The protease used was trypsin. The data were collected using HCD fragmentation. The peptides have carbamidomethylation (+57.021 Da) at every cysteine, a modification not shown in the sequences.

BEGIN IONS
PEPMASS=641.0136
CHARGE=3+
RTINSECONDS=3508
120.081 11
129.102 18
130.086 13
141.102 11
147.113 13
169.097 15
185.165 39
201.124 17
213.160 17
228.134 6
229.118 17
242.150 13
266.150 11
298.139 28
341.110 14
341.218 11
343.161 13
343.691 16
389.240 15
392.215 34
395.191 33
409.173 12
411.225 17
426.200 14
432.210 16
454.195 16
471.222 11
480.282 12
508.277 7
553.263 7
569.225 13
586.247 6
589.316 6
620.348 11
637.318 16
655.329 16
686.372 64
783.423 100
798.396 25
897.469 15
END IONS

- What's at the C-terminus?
  That is lysine (K).

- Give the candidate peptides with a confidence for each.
  VLQNDIDLLNPPAELEK, 99%

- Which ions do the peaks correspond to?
  129.102,y1-H2O
130.086,y1-NH3
141.102,internal PA-CO
147.113,y1
169.097,internal PA
185.165,a2
201.124,internal DI-CO
213.160,b2
228.134,internal LN
229.118,internal DI
242.150,internal LQ
266.150,internal PPA
298.139,internal PAE
341.218,b3
343.161,internal NDI
343.691,y6^2+
389.240,y3
392.215,y7^2+
395.191,internal PPAE
411.225,internal PAEL
471.222,internal LQND
508.277,internal PPAEL
553.263,b5-NH3
589.316,y5
637.318,internal PPAELE
686.372,y6
783.423,y7
798.396,b7
897.469,y8